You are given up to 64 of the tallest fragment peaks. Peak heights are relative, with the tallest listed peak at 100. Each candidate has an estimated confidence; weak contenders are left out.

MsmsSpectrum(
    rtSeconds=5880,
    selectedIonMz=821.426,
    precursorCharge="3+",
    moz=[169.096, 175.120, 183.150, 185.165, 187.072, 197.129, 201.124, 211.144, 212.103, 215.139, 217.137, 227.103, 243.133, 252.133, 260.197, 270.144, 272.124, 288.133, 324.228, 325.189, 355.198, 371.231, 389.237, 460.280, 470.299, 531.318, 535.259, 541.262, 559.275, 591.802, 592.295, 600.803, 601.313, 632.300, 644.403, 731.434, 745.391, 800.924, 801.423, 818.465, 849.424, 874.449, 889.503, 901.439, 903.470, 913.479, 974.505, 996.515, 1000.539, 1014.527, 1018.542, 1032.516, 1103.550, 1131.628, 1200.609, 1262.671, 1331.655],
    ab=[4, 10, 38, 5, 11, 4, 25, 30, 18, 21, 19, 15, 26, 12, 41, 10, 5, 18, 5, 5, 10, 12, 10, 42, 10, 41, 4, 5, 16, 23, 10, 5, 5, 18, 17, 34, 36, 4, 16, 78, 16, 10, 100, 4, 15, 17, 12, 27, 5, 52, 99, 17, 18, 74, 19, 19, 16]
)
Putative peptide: IPEKYNPATWMLEASSLAAELK
How sure: confident, 99%
Modifications: none
Molecular formula: C112H176N26O34S
Calculated mass: 2461.2563 Da
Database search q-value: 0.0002
Residues the ladder does not order: I1-P2, E3-N6, P7-A8, L21-K22
Ion assignments: 260.197 (y2), 389.237 (y3), 460.280 (y4), 531.318 (y5), 644.403 (y6), 731.434 (y7), 818.465 (y8), 889.503 (y9), 1018.542 (y10), 1131.628 (y11), 1262.671 (y12), 211.144 (b2), 745.391 (b6), 913.479 (b8), 1014.527 (b9), 1200.609 (b10), 600.803 (b10^2), 1331.655 (b11), 371.231 (y3-18), 1000.539 (y10-18), 996.515 (b9-18), 591.802 (b10-18^2), 592.295 (b10-17^2), 901.439 (b16-17^2), 183.150 (a2), 169.096 (int. PA), 201.124 (int. SL), 212.103 (int. NP), 215.139 (int. LE-28), 227.103 (int. PE), 243.133 (int. LE), 252.133 (int. PAT-18), 270.144 (int. PAT), 272.124 (int. AAE), 288.133 (int. TW), 355.198 (int. PEK)

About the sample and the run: Taxon: Arabidopsis thaliana. Sample details: strain: Col-0; material: roots; treatment: naphthyl acetic acid; dose: 5 µM; time: 3 days after treatment (17 days growth); medium: 0.3x Murashige and Skoog, 1% sucrose, liquid; extract: anti-GFP co-immunoprecipitation of crosslinked microsomes. The peptides result from digestion with trypsin. The experiment used Q Exactive as its mass spectrometer.